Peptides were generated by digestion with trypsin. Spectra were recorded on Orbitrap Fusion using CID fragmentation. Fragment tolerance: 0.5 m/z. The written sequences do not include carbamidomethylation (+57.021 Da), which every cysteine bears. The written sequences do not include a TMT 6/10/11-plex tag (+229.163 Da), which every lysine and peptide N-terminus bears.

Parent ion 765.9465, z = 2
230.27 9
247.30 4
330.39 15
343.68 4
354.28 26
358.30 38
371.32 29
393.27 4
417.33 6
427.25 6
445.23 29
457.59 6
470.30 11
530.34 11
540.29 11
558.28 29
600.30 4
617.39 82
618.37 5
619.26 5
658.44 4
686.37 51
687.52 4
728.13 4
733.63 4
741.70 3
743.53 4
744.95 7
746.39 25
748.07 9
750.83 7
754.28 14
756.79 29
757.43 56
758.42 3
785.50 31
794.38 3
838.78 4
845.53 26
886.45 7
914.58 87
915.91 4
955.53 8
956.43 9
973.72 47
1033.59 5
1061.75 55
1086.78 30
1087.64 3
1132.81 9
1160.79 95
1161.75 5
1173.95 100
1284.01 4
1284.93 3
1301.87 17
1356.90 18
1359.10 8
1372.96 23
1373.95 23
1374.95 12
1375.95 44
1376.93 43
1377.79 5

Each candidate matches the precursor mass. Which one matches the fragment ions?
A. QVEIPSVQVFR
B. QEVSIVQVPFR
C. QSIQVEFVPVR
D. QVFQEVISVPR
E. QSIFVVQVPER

Pick C, QSIQVEFVPVR. Matched b and y ions stand at 4 for A, 4 for B, 17 for C, 6 for D and 7 for E.

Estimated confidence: 0.99
Peak identities:
330.39,a1
354.28,y3-17
358.30,b1
371.32,y3
417.33,a2
427.25,b2-18
445.23,b2
470.30,y4
530.34,a3
540.29,b3-18
558.28,b3
600.30,y5-17
617.39,y5
618.37,y5 M+1
658.44,a4
686.37,b4
687.52,b4 M+1
746.39,y6
757.43,p-18(2+)
785.50,b5
845.53,y7
914.58,b6
955.53,y8-18
973.72,y8
1033.59,a7
1061.75,b7
1086.78,y9
1087.64,y9 M+1
1132.81,a8
1160.79,b8
1161.75,b8 M+1
1173.95,y10
1356.90,b10